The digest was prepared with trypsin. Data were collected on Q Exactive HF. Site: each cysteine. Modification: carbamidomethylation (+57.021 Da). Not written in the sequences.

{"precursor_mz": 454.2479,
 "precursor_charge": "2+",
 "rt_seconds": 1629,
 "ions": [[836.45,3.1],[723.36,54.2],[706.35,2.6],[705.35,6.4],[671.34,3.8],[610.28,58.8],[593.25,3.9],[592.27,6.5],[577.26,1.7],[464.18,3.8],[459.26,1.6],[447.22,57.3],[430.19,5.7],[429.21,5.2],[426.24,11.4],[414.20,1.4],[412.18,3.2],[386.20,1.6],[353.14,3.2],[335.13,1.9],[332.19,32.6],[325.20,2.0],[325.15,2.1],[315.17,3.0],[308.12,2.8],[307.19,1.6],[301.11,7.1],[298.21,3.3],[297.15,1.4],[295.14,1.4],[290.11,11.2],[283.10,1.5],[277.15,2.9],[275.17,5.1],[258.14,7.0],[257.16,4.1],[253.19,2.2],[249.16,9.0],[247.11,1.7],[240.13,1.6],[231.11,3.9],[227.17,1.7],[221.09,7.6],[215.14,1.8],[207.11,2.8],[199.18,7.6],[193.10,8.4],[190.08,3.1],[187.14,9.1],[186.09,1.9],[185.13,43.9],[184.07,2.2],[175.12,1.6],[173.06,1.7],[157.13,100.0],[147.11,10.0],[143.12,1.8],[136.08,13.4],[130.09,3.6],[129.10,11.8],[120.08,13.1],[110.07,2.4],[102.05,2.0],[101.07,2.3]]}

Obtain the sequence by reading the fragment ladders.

Converting the precursor at m/z 454.2479 (2+) to neutral mass gives 906.481 Da.

y ladder, read from the C-terminal end, beginning with water plus a proton (19.018):
y1 147.11: +128.09 = K
y2 275.17: +128.06 = Q
y3 332.19: +57.02 = G
y4 447.22: +115.03 = D
y5 610.28: +163.06 = Y
y6 723.36: +113.08 = L/I
y7 836.45: +113.09 = L/I
Difference between MH+ and the last y ion: 71.04 = A

b series, reading in from the N-terminus, initial value a proton (1.007):
b2 185.13: +184.12 = possibly A + L/I
b3 298.21: +113.08 = L/I

It matches ALLYDGQK, which is 906.481 Da by calculation. The steps do not tell L from I, so the letters chosen there are not shown by the ladders.

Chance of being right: 99%
Peak assignments:
101.07 imm Q
129.10 y1-H2O+
130.09 y1-NH3+
136.08 imm Y
147.11 y1+
157.13 a2+
173.06 internal-DG
185.13 b2+
186.09 internal-GQ
199.18 internal-LL-CO
227.17 internal-LL
249.16 internal-LY-CO
257.16 y2-H2O+
258.14 y2-NH3+
275.17 y2+
277.15 internal-LY
298.21 b3+
301.11 internal-DGQ
315.17 y3-NH3+
332.19 y3+
429.21 y4-H2O+
430.19 y4-NH3+
447.22 y4+
464.18 internal-YDGQ
592.27 y5-H2O+
593.25 y5-NH3+
610.28 y5+
705.35 y6-H2O+
723.36 y6+
836.45 y7+